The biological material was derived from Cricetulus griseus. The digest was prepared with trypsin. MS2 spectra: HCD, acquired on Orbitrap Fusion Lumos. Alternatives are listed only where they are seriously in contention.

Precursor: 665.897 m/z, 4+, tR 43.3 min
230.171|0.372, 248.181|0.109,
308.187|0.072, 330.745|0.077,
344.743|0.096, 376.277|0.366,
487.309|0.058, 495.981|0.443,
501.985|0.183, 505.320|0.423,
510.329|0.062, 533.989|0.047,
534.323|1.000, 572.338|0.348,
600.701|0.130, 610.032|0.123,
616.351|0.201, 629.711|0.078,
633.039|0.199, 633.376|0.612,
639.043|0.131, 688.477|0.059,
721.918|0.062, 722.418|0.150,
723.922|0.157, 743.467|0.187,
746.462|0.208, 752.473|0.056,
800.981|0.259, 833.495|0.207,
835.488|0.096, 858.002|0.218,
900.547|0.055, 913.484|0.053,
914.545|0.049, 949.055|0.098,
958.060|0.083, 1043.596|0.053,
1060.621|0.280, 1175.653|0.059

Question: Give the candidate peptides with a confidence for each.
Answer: (tmt)-TK(tmt)PVK(tmt)EDN(deam)NLSLQEK(tmt) (95%)

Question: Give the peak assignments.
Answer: 230.171 -> intact tag | 308.187 -> y3-H2O++ | 344.743 -> b2++ | 376.277 -> y1 | 487.309 -> y2-H2O | 495.981 -> b7+++ | 505.320 -> y2 | 534.323 -> b8+++ | 572.338 -> b9+++ | 610.032 -> b10+++ | 616.351 -> y3-NH3 | 633.376 -> y3 | 639.043 -> b11+++ | 688.477 -> b2 | 743.467 -> b7++ | 746.462 -> y4 | 800.981 -> b8++ | 833.495 -> y5 | 858.002 -> b9++ | 913.484 -> int(PVK(tmt)EDN(deam)) | 914.545 -> b10++ | 949.055 -> b11-H2O++ | 958.060 -> b11++ | 1043.596 -> y7-NH3 | 1060.621 -> y7 | 1175.653 -> y8

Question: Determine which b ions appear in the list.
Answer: b2, b7, b8, b9, b10 and b11.